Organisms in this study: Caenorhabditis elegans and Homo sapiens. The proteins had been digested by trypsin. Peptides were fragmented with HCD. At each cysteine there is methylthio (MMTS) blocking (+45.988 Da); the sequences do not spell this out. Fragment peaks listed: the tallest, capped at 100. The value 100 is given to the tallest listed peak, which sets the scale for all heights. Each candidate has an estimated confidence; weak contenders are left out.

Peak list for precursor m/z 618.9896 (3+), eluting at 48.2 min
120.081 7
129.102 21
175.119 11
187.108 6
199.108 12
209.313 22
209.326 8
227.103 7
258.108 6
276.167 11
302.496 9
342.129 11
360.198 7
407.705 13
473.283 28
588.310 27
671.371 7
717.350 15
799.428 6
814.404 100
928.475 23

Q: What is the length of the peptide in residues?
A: It has 16 residues.

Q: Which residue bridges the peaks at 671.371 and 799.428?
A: That is a gap of 128.057, so it matches glutamine (Q) (residue mass 128.059).

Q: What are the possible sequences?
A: VKSENLQEIPEDIANR, probability 0.99

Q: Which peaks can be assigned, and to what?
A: 175.119 -> y1, 199.108 -> PE-CO internal, 227.103 -> PE internal, 258.108 -> QE internal, 342.129 -> PED internal, 360.198 -> y3, 407.705 -> y7++, 473.283 -> y4, 588.310 -> y5, 671.371 -> b6, 717.350 -> y6, 799.428 -> b7, 814.404 -> y7, 928.475 -> b8

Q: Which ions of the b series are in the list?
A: b6, b7 and b8.

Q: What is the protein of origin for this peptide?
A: Protein unc-87 (unc-87, P37806, Caenorhabditis elegans), residues 265 to 280.

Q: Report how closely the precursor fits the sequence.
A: The theoretical m/z is 618.9900, which gives an error of -0.7 ppm.